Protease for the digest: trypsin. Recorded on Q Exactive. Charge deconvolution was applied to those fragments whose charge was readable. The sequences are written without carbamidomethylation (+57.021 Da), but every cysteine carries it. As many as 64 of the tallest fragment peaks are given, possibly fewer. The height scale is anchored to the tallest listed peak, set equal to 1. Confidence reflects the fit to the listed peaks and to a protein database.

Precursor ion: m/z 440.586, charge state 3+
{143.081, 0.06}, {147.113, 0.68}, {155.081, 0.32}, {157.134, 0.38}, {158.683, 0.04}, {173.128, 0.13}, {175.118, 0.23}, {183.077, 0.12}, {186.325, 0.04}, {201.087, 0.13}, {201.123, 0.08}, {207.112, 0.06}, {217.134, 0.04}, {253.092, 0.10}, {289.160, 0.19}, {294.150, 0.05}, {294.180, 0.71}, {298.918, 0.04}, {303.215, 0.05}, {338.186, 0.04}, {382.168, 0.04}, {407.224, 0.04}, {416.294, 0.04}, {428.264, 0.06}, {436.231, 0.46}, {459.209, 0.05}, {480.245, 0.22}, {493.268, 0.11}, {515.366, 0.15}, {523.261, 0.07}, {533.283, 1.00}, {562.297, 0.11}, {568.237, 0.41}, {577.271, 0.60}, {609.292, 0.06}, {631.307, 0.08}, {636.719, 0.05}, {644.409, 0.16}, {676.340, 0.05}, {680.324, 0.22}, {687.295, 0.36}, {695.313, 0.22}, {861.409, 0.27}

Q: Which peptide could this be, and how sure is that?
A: {"RAFSDVEVLRK": "99%"}

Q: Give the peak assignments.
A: 147.11 = y1+, 303.22 = y2+, 416.29 = y3+, 515.37 = y4+, 577.27 = b5+, 644.41 = y5+, 676.34 = b6+

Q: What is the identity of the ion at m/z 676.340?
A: It is b6+ at m/z 676.340: the first 6 residues (RAFSDV), charge 1+.

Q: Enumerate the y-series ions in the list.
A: y1, y2, y3, y4 and y5.